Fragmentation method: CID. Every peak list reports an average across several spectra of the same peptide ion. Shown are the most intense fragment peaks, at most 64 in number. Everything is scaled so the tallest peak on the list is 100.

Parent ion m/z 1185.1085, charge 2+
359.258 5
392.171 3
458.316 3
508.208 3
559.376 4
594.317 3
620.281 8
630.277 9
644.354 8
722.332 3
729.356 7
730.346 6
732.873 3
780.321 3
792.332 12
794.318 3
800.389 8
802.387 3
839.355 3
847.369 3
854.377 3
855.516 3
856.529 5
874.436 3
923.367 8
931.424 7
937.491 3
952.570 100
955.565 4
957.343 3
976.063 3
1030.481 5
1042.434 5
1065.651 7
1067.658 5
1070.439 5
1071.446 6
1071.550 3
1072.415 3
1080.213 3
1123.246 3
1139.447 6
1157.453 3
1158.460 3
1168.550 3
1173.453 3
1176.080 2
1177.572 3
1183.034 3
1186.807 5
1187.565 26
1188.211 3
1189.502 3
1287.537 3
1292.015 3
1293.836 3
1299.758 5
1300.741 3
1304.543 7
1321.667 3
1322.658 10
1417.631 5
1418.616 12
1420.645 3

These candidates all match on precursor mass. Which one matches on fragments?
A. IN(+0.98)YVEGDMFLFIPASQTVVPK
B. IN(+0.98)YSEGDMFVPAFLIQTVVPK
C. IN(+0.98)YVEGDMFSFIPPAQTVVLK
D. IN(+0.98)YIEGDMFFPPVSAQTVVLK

C, peptide IN(+0.98)YVEGDMFSFIPPAQTVVLK.

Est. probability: 0.99
Annotated peaks: y3 359.258 | b3 392.171 | y4 458.316 | y5 559.376 | PPAQTV internal 594.317 | b5 620.281 | b7 792.332 | y8 855.516 | b8 923.367 | y9 952.570 | a9 1042.434 | y10 1065.651 | b9 1070.439 | b9 isotope 1071.446 | b10-H2O 1139.447 | b10 1157.453 | b10 isotope 1158.460 | precursor-H2O++ 1176.080 | b11-NH3 1287.537 | y12 1299.758 | y12 isotope 1300.741 | b11 1304.543 | b12 1417.631